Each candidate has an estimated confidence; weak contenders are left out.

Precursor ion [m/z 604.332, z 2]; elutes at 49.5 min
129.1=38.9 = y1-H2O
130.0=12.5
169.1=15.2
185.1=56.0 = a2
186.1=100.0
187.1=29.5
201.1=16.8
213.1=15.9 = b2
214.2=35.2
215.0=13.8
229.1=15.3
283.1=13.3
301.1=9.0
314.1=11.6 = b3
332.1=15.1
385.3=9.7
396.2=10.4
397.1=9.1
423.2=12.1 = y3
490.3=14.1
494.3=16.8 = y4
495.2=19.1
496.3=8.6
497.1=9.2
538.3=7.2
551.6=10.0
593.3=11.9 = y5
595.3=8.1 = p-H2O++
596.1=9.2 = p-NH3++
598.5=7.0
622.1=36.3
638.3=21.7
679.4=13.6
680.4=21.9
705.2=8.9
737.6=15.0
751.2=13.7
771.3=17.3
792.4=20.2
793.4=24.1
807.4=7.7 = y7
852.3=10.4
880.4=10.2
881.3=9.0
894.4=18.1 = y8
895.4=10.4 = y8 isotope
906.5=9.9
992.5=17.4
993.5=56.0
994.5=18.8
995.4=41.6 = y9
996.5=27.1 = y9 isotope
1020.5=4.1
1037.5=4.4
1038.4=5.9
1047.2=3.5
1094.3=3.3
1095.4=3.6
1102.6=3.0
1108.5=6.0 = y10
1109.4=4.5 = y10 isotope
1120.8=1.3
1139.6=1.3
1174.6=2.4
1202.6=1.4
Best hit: VLTSDVVAFEK - near certain
Share of listed intensity explained: 29% | Bonds covered: 7 of 10 | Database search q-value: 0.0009 | From protein: Signal recognition particle subunit SRP72 (srp72.S, Q6GNA6) | Protein's organism: Xenopus laevis | Order not fixed by the main ion series: D5-V6, F9-K11

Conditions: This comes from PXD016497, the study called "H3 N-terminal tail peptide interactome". The analysed material came from Xenopus laevis. Conditions of this sample: material: egg extract; extract: biotinylated H3.3 N-terminal tail peptide pull-down, streptavidin beads. Digestion was done with trypsin. Recorded with HCD fragmentation (instrument: Orbitrap Fusion). Fragment masses are of low resolution, good to about 0.5 m/z.